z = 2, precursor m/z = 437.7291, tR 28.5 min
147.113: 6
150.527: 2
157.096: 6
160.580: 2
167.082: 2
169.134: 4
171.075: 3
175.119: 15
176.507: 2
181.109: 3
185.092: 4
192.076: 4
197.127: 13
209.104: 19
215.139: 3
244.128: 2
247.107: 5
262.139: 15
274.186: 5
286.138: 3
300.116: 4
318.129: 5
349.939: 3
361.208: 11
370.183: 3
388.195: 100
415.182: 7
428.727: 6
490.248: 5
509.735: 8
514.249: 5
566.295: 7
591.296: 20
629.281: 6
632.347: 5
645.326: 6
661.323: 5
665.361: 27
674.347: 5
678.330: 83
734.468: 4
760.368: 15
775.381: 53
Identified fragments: y1 (147.11) | int. PS-CO (157.10) | int. PS-H2O (167.08) | a2 (169.13) | int. PS (185.09) | b2 (197.13) | y2-H2O (244.13) | y2 (262.14) | int. PST (286.14) | int. STE-H2O (300.12) | int. STE (318.13) | y3 (361.21) | y7++ (388.20) | int. PSTE (415.18) | precursor-H2O++ (428.73) | y4 (490.25) | b5 (514.25) | y5 (591.30) | y6 (678.33) | y7 (775.38)
Best match: VPSTEVDK
Certainty: 0.99
Competing matches: none found
Chemical formula: C37H63N9O15
Calculated mass: 873.4444 Da
Intensity explained: 69%
Bond coverage: 7 of 7
Observed mass: 873.444 Da
Residues whose order the peaks leave open: none

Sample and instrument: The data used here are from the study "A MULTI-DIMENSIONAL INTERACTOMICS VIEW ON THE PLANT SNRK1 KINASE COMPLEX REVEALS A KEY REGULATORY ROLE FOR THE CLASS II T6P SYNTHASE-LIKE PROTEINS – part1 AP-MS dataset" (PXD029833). Organism of origin: Arabidopsis thaliana. The proteins had been digested by trypsin.